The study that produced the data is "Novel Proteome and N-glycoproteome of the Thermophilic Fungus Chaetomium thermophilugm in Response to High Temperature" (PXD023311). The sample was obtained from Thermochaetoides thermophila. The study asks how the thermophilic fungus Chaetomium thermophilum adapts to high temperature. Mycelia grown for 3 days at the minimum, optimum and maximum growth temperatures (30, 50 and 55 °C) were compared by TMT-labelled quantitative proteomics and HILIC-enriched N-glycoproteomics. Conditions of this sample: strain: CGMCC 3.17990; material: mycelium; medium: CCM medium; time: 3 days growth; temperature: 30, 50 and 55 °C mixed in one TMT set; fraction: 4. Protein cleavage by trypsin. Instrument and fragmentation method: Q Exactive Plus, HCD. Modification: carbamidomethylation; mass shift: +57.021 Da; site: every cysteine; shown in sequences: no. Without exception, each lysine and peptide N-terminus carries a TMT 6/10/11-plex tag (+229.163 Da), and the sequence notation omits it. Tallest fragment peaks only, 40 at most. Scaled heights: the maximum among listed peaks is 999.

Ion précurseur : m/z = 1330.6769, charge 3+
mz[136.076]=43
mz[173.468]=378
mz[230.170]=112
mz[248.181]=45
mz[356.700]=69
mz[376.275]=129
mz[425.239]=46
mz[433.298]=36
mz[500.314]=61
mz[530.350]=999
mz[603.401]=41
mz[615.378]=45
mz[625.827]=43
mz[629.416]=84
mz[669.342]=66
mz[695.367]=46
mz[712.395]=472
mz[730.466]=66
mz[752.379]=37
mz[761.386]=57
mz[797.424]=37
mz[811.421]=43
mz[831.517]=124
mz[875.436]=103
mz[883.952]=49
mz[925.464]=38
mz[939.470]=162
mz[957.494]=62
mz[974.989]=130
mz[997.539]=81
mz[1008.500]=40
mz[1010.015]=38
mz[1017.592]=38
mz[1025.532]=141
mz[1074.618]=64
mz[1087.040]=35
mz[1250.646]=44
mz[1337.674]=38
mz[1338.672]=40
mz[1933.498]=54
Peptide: GGRPN[Deamidated]GNAAPQSPSVEQAPSTPIVDEEGWTTVPGK (prob. 98%)
Chemical formula: C167[13C]8H275N45[15N]2O59 | Monoisotopic mass: 3989.0172 Da | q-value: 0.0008 | Organism: Chaetomium thermophilum | Measured neutral mass: 3989.009 Da
Fragment assignments: {"y1": 376.275, "y2": 433.298, "y3": 530.350, "y4": 629.416, "y5": 730.466, "y6": 831.517, "y7": 1017.592, "y8": 1074.618, "b3": 500.314, "b5": 712.395, "b5^2": 356.700, "b9": 1025.532, "b11": 1250.646, "b11^2": 625.827, "b12": 1337.674, "b12^2": 669.342, "b14^2": 761.386, "b16^2": 875.436, "b17^2": 939.470, "b18^2": 974.989, "b5-NH3": 695.367, "b9-NH3": 1008.500, "a9": 997.539, "PIVD internal": 425.239, "intact tag": 230.170, "b12 M+1": 1338.672}